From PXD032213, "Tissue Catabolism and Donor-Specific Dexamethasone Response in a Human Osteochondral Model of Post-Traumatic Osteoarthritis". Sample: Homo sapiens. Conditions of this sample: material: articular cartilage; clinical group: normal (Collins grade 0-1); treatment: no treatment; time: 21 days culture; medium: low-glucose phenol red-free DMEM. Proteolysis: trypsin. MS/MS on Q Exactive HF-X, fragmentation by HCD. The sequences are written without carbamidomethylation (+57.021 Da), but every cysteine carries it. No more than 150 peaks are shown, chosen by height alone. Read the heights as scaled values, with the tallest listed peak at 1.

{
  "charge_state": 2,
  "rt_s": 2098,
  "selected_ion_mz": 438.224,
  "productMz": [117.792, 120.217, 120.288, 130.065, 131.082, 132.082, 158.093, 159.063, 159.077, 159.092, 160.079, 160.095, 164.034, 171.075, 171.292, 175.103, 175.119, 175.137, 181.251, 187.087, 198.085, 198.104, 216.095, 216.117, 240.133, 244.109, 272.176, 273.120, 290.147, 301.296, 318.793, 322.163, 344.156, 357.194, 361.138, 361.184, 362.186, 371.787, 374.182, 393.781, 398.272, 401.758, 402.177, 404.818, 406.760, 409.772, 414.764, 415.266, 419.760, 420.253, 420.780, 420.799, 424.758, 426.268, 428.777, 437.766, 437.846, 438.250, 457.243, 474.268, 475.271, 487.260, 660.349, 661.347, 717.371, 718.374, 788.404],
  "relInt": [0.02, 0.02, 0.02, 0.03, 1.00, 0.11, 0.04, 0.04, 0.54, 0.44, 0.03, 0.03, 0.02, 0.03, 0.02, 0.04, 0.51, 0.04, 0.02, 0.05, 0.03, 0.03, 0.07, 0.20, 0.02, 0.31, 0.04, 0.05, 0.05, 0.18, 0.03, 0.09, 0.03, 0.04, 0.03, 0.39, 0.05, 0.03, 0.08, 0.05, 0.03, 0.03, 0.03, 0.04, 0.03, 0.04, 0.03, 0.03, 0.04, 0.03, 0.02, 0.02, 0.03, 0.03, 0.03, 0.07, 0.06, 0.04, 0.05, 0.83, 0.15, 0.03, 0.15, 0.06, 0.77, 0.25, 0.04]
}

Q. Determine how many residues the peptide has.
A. The peptide is 8 residues long.

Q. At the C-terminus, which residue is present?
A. R, arginine.

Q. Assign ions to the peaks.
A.
ion	m/z
y1	175.119
y2	290.147
y3	361.184
y4	474.268
y5	660.349
y6	717.371
y7	788.404
b2	159.077
b3	216.095
b4	402.177
y1-17	158.093
y2-17	273.120
y3-17	344.156
y4-17	457.243
y5-17(2+)	322.163
b3-18	198.085
a2	131.082
a4	374.182
int(GW)	244.109
int(GWL)	357.194
imm. W	159.092
b2 M+1	160.079
imm. W M+1	160.095
y3 M+1	362.186
y4 M+1	475.271
y5 M+1	661.347
y6 M+1	718.374

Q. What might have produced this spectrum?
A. SAGWLADR, 0.99

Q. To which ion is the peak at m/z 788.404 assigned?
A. The annotation at m/z 788.404 is y7, which stands for the last 7 residues (AGWLADR), charge 1+.